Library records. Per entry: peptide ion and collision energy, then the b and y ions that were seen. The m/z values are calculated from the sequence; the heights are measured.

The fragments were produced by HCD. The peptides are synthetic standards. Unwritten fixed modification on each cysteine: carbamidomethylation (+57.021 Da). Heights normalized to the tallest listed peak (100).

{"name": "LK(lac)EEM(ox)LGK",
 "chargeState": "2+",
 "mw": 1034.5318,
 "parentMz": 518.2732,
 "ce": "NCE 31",
 "mz_array": [147.113, 204.134, 314.207, 317.218, 360.168, 443.250, 461.731, 464.254, 572.293, 593.296, 719.328, 722.339, 832.412, 922.455],
 "intensity_array": [35, 40, 56, 19, 5, 8, 30, 13, 2, 26, 9, 100, 7, 52],
 "annotation": ["y1", "y2", "b2", "y3", "b5^2+", "b3", "y7^2+", "y4", "b4", "y5", "b5", "y6", "b6", "y7"]}

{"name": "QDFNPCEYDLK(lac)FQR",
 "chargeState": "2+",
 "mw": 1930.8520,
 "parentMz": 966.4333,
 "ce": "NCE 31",
 "mz_array": [175.119, 244.093, 303.178, 391.161, 450.246, 505.204, 602.257, 650.362, 665.808, 762.288, 763.446, 844.891, 878.473, 1041.536, 1170.579, 1482.621],
 "intensity_array": [81, 100, 29, 69, 70, 37, 23, 37, 1, 1, 86, 1, 44, 76, 45, 2],
 "annotation": ["y1", "b2", "y2", "b3", "y3", "b4", "b5", "y4", "y9^2+", "b6", "y5", "y12^2+", "y6", "y7", "y8", "b11"]}

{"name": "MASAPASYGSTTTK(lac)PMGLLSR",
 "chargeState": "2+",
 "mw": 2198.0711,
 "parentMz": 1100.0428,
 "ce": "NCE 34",
 "mz_array": [175.119, 203.085, 290.117, 375.235, 773.434, 1175.645, 1276.693, 1420.746, 1583.810, 1670.842, 1838.932],
 "intensity_array": [66, 27, 23, 17, 100, 30, 26, 71, 26, 19, 32],
 "annotation": ["y1", "b2", "b3", "y3", "y7", "y10", "y11", "y13", "y14", "y15", "y17"]}

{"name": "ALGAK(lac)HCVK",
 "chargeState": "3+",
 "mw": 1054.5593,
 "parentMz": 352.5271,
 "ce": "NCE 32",
 "mz_array": [147.113, 185.128, 203.610, 242.150, 246.181, 257.155, 405.700, 407.716, 436.226, 492.768, 871.445, 909.461],
 "intensity_array": [100, 59, 1, 7, 23, 1, 5, 1, 68, 1, 6, 1],
 "annotation": ["y1", "b2", "y3^2+", "b3", "y2", "b5^2+", "b7^2+", "y6^2+", "y7^2+", "y8^2+", "y7", "b8"]}

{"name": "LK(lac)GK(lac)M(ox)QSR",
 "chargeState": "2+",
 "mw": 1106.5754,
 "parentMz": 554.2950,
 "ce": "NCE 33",
 "mz_array": [175.119, 262.151, 314.207, 497.753, 537.245, 737.361, 794.383, 994.499],
 "intensity_array": [24, 12, 38, 45, 11, 8, 100, 15],
 "annotation": ["y1", "y2", "b2", "y7^2+", "y4", "y5", "y6", "y7"]}

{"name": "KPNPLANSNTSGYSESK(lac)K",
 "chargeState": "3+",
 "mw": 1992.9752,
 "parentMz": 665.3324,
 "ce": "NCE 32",
 "mz_array": [147.113, 219.129, 226.155, 311.190, 325.671, 340.198, 347.229, 368.211, 407.203, 411.727, 434.261, 437.251, 468.749, 519.272, 550.335, 562.788, 563.304, 591.299, 621.372, 630.291, 650.336, 716.347, 735.415, 780.868, 813.399, 822.447, 824.384, 870.420, 933.447, 936.490, 957.452, 1037.537, 1058.500, 1181.591, 1647.761],
 "intensity_array": [33, 4, 10, 4, 7, 11, 13, 5, 11, 10, 36, 28, 8, 25, 15, 5, 30, 6, 48, 2, 100, 3, 17, 5, 19, 37, 23, 70, 5, 16, 89, 5, 17, 4, 2],
 "annotation": ["y1", "b4^2+", "b2", "b6^2+", "y5^2+", "b3", "y2", "b7^2+", "y6^2+", "b8^2+", "y3", "b4", "b9^2+", "b10^2+", "b5", "b11^2+", "y4", "b12^2+", "b6", "y11^2+", "y5", "b14^2+", "b7", "b15^2+", "y6", "b8", "b16^2+", "y7", "y17^2+", "b9", "y8", "b10", "y9", "b12", "b16"]}

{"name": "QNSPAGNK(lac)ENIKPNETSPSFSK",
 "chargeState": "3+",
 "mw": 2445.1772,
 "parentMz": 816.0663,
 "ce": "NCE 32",
 "mz_array": [147.113, 191.110, 234.145, 243.109, 330.141, 377.193, 381.213, 547.262, 565.298, 611.309, 652.330, 753.378, 789.394, 869.411, 889.452, 974.984, 1010.503, 1059.029, 1093.516, 1102.545, 1221.611, 1334.695, 1448.738],
 "intensity_array": [65, 6, 37, 50, 57, 1, 6, 34, 74, 10, 45, 18, 2, 7, 47, 48, 31, 53, 100, 28, 11, 9, 7],
 "annotation": ["y1", "y3^2+", "y2", "b2", "b3", "y7^2+", "y3", "y10^2+", "y5", "y11^2+", "y6", "y7", "y14^2+", "b8", "y15^2+", "y17^2+", "y18^2+", "y19^2+", "y10", "y20^2+", "y11", "y12", "y13"]}

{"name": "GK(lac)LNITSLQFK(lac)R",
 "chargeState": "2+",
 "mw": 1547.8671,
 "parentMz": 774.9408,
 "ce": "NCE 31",
 "mz_array": [175.119, 258.145, 371.229, 375.235, 476.267, 485.272, 522.303, 532.809, 598.356, 650.362, 699.404, 746.430, 763.446, 850.478, 951.526, 1064.610, 1174.647, 1178.653, 1291.737],
 "intensity_array": [93, 92, 87, 9, 17, 21, 23, 5, 25, 16, 1, 1, 16, 19, 100, 18, 1, 60, 27],
 "annotation": ["y1", "b2", "b3", "y2", "y7^2+", "b4", "y3", "y8^2+", "b5", "y4", "b6", "y11^2+", "y5", "y6", "y7", "y8", "b10", "y9", "y10"]}

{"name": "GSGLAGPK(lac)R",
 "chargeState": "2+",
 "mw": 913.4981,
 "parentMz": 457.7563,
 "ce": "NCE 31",
 "mz_array": [145.061, 175.119, 202.082, 265.158, 300.677, 315.166, 357.219, 386.203, 429.246, 443.225, 472.288, 529.309, 540.278, 600.346, 740.394, 770.452],
 "intensity_array": [4, 46, 15, 2, 15, 21, 1, 8, 6, 8, 13, 83, 13, 100, 9, 1],
 "annotation": ["b2", "y1", "b3", "y4^2+", "y5^2+", "b4", "y6^2+", "b5", "y8^2+", "b6", "y3", "y4", "b7", "y5", "b8", "y7"]}

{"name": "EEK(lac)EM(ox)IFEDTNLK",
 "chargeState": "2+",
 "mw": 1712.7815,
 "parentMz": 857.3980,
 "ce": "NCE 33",
 "mz_array": [147.113, 259.092, 260.197, 374.240, 459.209, 475.287, 590.314, 719.357, 866.425, 979.509, 1126.545, 1255.588],
 "intensity_array": [45, 12, 29, 28, 27, 52, 32, 55, 100, 54, 22, 20],
 "annotation": ["y1", "b2", "y2", "y3", "b3", "y4", "y5", "y6", "y7", "y8", "y9", "y10"]}

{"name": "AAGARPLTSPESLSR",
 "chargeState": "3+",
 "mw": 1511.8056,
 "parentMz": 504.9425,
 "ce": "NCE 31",
 "mz_array": [143.081, 175.119, 200.103, 262.151, 271.140, 319.193, 344.685, 375.235, 388.201, 427.241, 462.267, 591.310, 626.338, 637.378, 657.362, 685.873, 688.362, 738.426, 775.394, 825.458, 876.442, 1086.579, 1138.585],
 "intensity_array": [18, 100, 1, 4, 3, 4, 18, 16, 9, 5, 21, 21, 2, 16, 4, 69, 23, 8, 1, 21, 8, 7, 2],
 "annotation": ["b2", "y1", "b3", "y2", "b4", "b7^2+", "y6^2+", "y3", "y7^2+", "b5", "y4", "y5", "b13^2+", "b7", "y12^2+", "y13^2+", "y6", "b8", "y7", "b9", "y8", "y10", "b12"]}

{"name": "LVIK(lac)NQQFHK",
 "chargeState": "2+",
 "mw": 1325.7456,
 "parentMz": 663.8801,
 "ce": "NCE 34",
 "mz_array": [147.113, 213.160, 284.172, 326.244, 431.240, 501.262, 526.360, 557.804, 559.299, 607.338, 687.357, 801.400, 1001.516, 1043.588, 1114.600, 1180.647, 1213.669],
 "intensity_array": [17, 100, 31, 5, 21, 24, 5, 34, 15, 7, 15, 93, 90, 2, 91, 2, 6],
 "annotation": ["y1", "b2", "y2", "b3", "y3", "y7^2+", "b4", "y8^2+", "y4", "y9^2+", "y5", "y6", "y7", "b8", "y8", "b9", "y9"]}

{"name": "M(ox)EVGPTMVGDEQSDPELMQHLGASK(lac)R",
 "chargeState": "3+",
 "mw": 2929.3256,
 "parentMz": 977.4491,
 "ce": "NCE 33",
 "mz_array": [175.119, 277.085, 375.235, 376.154, 420.738, 433.175, 462.267, 533.304, 550.287, 590.326, 703.410, 719.877, 762.316, 777.391, 820.907, 840.469, 861.384, 884.936, 949.457, 968.527, 1006.971, 1035.481, 1085.016, 1099.568, 1150.536, 1201.060, 1212.652, 1249.586, 1278.097, 1438.747, 1553.774, 1640.806],
 "intensity_array": [46, 58, 4, 72, 8, 10, 21, 10, 5, 65, 44, 77, 7, 6, 9, 48, 7, 5, 8, 33, 5, 50, 25, 47, 10, 6, 16, 16, 23, 100, 8, 14],
 "annotation": ["y1", "b2", "y2", "b3", "y7^2+", "b4", "y3", "y4", "y9^2+", "y5", "y6", "y12^2+", "b7", "y13^2+", "y14^2+", "y7", "b8", "y15^2+", "y16^2+", "y8", "y17^2+", "y18^2+", "y19^2+", "y9", "y20^2+", "y21^2+", "y10", "y22^2+", "y23^2+", "y12", "y13", "y14"]}